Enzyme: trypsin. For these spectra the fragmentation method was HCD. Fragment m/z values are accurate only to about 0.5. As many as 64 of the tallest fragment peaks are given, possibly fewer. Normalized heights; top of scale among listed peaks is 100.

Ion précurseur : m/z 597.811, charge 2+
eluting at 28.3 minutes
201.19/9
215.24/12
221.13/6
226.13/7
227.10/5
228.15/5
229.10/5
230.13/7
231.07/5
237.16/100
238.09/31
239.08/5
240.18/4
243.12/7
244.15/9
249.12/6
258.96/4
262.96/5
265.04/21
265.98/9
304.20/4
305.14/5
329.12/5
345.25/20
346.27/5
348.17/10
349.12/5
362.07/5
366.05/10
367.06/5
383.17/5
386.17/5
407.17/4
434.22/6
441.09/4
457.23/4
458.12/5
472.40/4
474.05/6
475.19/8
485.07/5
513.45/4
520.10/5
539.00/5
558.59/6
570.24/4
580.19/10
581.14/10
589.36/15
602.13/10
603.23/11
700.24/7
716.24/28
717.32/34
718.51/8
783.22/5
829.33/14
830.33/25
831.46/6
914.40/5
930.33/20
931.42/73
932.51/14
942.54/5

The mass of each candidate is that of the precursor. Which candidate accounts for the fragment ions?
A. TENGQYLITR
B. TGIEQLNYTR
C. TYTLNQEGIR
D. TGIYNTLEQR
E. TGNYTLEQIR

C
Matching b and y ions: 2 for A, 0 for B, 8 for C, 0 for D and 0 for E.

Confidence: near certain
Matched peaks: 237.16 is a2, 265.04 is b2, 345.25 is y3, 348.17 is b3-18, 366.05 is b3, 602.13 is y5, 716.24 is y6, 829.33 is y7, 930.33 is y8